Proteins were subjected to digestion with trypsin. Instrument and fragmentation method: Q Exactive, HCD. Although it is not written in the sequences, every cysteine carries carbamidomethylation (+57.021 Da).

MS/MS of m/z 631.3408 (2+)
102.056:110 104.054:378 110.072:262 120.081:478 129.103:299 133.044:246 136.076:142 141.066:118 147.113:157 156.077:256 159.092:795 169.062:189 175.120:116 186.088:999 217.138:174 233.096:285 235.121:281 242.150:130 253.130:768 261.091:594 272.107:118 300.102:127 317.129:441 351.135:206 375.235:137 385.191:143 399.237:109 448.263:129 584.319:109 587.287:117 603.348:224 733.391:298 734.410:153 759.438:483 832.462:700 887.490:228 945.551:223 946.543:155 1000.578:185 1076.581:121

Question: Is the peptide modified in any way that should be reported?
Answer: No.

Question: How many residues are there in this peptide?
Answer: The peptide has 12 residues.

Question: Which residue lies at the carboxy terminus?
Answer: Lysine, symbol K.

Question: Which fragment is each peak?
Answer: 147.113 y1 | 448.263 y4 | 733.391 y7 | 832.462 y8 | 945.551 y9 | 1076.581 y10 | 186.088 b2 | 317.129 b3 | 129.103 y1-18 | 169.062 b2-17 | 300.102 b3-17 | 104.054 imm M

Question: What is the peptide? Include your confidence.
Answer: ANMIVDAVMAVK (secure, 99%)

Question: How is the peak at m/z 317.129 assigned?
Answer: mz=317.129; ion=b3; description=the first 3 residues (ANM), charge 1+

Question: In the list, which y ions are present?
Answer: y1, y4, y7, y8, y9 and y10.